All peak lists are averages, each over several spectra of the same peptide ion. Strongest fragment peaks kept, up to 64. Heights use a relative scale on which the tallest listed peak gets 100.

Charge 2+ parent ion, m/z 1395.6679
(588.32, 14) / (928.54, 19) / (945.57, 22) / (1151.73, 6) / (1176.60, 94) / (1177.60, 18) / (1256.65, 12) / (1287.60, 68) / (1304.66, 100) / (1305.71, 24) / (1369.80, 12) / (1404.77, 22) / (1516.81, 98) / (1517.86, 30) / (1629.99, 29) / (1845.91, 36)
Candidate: MILSDDGNVSEILVQGDDVQVEQMR, low
Fragment assignments:
(588.32, 14) unassigned / (928.54, 19) b9-NH3 / (945.57, 22) b9 / (1151.73, 6) unassigned / (1176.60, 94) y10 / (1177.60, 18) y10 M+1 / (1256.65, 12) b12-H2O / (1287.60, 68) y11-NH3 / (1304.66, 100) y11 / (1305.71, 24) y11 M+1 / (1369.80, 12) b13-H2O / (1404.77, 22) unassigned / (1516.81, 98) y13 / (1517.86, 30) y13 M+1 / (1629.99, 29) y14 / (1845.91, 36) y16

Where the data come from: Species of origin: Zea mays. The technique used to fragment the peptides was HCD. The fragment scans are low resolution (about ±0.5 m/z).